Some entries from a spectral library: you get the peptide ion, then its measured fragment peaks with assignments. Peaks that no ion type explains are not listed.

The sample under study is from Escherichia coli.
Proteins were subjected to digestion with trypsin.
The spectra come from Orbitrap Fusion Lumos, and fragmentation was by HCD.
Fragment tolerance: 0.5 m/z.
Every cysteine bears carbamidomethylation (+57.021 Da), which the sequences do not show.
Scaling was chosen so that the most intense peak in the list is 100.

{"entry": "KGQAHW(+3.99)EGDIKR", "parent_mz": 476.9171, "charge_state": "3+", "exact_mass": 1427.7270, "ions": [[175.16, 88, "y1"], [186.13, 36, "b2"], [240.18, 57, "y6+++"], [261.80, 93, "b5++"], [303.22, 32, "y2"], [399.30, 22, "y3-NH3"], [416.33, 75, "y3"], [421.46, 27, "b7++"], [558.48, 37, "y9++"], [588.34, 100, "y5"], [589.36, 33, "y5 13C"], [650.98, 75, "y11++"], [717.37, 100, "y6"], [718.34, 37, "y6 13C"], [890.45, 24, "y7-NH3"]]}
Probability correct: 90%

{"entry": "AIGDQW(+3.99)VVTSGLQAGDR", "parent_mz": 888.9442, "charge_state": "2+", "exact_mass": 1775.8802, "ions": [[157.14, 24, "a2"], [175.13, 32, "y1"], [185.19, 17, "b2"], [347.20, 6, "y3"], [357.30, 9, "b4"], [401.24, 10, "y4-NH3"], [418.19, 13, "y4"], [485.13, 8, "b5"], [529.22, 8, "y5-NH3"], [546.19, 10, "y5"], [659.45, 7, "y6"], [675.38, 7, "b6"], [716.31, 23, "y7"], [717.37, 7, "y7 13C"], [803.38, 23, "y8"], [804.45, 10, "y8 13C"], [904.40, 73, "y9"], [905.39, 26, "y9 13C"], [1003.47, 100, "y10"], [1004.46, 43, "y10 13C"], [1102.60, 31, "y11"], [1103.53, 16, "y11 13C"], [1275.61, 7, "y12-NH3"], [1292.65, 23, "y12"], [1293.67, 14, "y12 13C"]]}
Probability correct: 90%

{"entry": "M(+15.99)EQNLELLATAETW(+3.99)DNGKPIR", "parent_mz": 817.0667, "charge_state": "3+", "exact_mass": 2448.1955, "ions": [[120.20, 60, "a1"], [157.17, 47, "y1-H2O"], [175.15, 82, "y1"], [249.13, 54, "a2"], [259.16, 41, "b2-H2O"], [270.18, 41, "y2-H2O"], [277.16, 66, "b2"], [385.31, 100, "y3"], [387.21, 42, "b3-H2O"], [405.16, 54, "b3"], [513.23, 47, "y4"], [632.26, 54, "b5"], [684.42, 77, "y6"], [725.41, 57, "y19+++"], [732.26, 40, "y13++"], [799.39, 67, "y7"], [989.50, 45, "y8"], [1023.52, 41, "y18++"], [1090.56, 58, "y9"], [1219.54, 47, "y10"], [1290.55, 44, "y11"], [1391.61, 54, "y12"]]}
Probability correct: 90%